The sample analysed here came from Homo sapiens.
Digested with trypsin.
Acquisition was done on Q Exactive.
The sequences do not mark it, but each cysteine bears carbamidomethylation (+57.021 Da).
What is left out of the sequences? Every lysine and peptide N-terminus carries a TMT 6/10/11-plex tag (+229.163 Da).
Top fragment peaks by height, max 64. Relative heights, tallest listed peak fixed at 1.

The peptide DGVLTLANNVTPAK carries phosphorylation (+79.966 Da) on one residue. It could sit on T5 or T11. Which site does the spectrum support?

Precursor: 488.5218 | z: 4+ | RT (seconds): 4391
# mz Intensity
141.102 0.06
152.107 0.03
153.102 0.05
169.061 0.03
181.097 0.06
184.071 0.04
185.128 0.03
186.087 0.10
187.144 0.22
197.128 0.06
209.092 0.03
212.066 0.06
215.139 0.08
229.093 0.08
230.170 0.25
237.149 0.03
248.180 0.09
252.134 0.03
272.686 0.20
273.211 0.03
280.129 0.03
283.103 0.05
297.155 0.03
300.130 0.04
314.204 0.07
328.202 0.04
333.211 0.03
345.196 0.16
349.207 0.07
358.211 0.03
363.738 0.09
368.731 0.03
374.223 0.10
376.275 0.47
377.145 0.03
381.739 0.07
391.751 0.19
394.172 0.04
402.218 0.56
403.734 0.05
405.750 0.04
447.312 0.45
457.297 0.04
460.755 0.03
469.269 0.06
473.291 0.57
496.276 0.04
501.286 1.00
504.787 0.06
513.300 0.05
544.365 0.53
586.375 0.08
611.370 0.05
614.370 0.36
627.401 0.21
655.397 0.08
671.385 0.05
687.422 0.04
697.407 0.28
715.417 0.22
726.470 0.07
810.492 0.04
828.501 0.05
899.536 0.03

The assignment to T11 agrees with b5 at 715.417, b6 at 828.501 and b7 at 899.536, while the assignment to T5 does not. So it is T11: DGVLTLANNVT[Phospho]PAK.

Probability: 99%
Assigned peaks: int(LA) at 185.128; int(AN) at 186.087; int(LT-28) at 187.144; int(LT-18) at 197.128; int(LT) at 215.139; int(NN) at 229.093; tag ion at 230.170; y3^2+ at 272.686; int(ANN) at 300.130; y4-98^2+ at 314.204; b1 at 345.196; y5-98^2+ at 363.738; a2 at 374.223; y1 at 376.275; b2 at 402.218; y2 at 447.312; a3 at 473.291; b3 at 501.286; y8-98^2+ at 513.300; y3 at 544.365; a4 at 586.375; b4 at 614.370; y4-98 at 627.401; a5 at 687.422; b5-18 at 697.407; b5 at 715.417; y5-98 at 726.470; b6-18 at 810.492; b6 at 828.501; b7 at 899.536